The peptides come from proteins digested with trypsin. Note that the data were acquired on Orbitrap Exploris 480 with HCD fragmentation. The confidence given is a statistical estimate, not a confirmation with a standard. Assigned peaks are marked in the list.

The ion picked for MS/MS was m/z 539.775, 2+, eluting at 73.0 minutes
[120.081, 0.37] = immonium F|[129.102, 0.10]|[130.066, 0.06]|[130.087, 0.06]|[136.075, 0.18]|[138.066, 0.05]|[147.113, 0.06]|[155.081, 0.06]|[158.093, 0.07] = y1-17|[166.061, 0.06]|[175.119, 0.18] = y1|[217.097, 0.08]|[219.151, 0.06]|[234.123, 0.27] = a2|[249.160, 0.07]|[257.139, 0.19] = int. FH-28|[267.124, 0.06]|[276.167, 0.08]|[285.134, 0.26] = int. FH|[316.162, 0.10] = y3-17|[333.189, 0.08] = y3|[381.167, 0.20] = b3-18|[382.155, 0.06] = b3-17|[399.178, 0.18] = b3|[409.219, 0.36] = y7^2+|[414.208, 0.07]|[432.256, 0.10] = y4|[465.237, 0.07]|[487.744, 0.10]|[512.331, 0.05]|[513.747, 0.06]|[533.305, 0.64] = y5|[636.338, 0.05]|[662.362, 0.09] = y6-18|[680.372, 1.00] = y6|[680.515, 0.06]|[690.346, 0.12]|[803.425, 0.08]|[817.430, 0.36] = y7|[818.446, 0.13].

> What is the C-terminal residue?
Arginine, i.e. R.

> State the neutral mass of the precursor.
M = (m/z − 1.00728) × 2 = 1077.535 Da.

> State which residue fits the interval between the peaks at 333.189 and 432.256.
Subtraction gives 99.067, which matches the residue mass of valine (V) (99.068).

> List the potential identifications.
- NFHFTVTGR (secure, 99%)

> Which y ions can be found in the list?
y1, y3, y4, y5, y6 and y7.

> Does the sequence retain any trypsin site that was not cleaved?
None present.

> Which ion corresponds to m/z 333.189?
m/z 333.189: y3, the last 3 residues (TGR), charge 1+.

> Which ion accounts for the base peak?
The ion at m/z 680.372 is y6, corresponding to the last 6 residues (FTVTGR), charge 1+.